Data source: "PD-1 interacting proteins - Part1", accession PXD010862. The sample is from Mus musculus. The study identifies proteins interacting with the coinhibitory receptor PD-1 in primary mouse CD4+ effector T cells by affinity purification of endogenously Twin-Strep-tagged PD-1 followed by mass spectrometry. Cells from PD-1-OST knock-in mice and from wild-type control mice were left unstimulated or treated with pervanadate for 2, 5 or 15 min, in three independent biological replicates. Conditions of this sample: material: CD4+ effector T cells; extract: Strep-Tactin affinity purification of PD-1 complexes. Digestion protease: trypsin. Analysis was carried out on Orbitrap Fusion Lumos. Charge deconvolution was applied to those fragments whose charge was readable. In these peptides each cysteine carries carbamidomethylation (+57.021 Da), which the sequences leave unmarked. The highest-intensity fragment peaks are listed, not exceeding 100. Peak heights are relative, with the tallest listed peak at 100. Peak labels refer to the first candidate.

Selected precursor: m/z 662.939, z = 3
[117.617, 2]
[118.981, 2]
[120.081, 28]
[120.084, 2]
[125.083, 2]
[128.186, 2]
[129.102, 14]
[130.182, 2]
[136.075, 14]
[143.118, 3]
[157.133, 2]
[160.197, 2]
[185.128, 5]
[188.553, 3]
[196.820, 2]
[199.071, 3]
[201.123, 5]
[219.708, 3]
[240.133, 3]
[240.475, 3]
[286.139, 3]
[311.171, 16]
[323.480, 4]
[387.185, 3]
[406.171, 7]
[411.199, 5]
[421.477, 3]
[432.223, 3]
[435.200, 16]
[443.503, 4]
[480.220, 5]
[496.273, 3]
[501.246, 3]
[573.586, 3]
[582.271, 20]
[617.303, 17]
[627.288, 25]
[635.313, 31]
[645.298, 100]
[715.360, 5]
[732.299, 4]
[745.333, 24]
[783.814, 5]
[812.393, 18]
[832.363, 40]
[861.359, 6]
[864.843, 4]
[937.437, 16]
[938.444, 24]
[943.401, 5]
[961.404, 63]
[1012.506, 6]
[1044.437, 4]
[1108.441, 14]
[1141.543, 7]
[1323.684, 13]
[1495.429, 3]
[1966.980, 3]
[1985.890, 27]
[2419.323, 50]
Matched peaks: {"imm. F": 120.08, "y1-18": 129.10, "imm. Y": 136.08, "y3": 435.20, "y4": 582.27, "b7": 732.30, "y5": 745.33, "y6": 832.36, "b8-18": 861.36, "y7-18": 943.40, "y7": 961.40, "y8-64": 1044.44, "y8": 1108.44}
Sequence: EGGLNM(+15.99)NFM(+15.99)ESYFCQK [strong]
Modifications: oxidation on M6 and oxidation on M9
Backbone bonds with an ion: 7 of 15
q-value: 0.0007
Protein: Desmoglein-1 (DSG1, Q02413)
Species: Homo sapiens